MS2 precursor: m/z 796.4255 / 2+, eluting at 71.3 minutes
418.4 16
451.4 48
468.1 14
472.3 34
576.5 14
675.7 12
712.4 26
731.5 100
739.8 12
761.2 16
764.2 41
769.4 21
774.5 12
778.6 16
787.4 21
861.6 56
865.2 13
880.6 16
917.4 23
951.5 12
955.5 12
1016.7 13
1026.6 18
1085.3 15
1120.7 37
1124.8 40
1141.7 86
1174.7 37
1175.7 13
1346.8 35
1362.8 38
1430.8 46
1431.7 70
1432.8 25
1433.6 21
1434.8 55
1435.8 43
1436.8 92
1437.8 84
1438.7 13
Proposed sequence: [TMTpro]-LGTVADCGVPEAR [99%]
Precursor error: +0.3 ppm
Bond coverage: 6 of 12
Species: Mus musculus
What each peak is: 731.5 y7, 861.6 b6, 1120.7 b9, 1174.7 y12, 1346.8 b11, 472.3 y4, 917.4 y9, 787.4 parent-18^2, 418.4 b1, 576.5 b3, 1016.7 y10, 1175.7 y12 M+1

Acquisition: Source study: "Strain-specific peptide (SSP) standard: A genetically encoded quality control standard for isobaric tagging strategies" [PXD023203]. Species of origin: Mus musculus. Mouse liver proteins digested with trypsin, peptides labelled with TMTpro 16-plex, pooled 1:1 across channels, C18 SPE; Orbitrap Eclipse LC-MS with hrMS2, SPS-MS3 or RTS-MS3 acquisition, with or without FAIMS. Experimental condition: material: liver; mixed channels: liver from 8 mouse strains (129S1/SvImJ, A/J, C57BL/6J, CAST/EiJ, NOD/ShiLtJ, NZO/HlLtJ, PWK/PhJ, WSB/EiJ). The peptides come from proteins digested with trypsin. Acquired on Orbitrap Eclipse with CID. The fragment scans are low resolution (about ±0.5 m/z).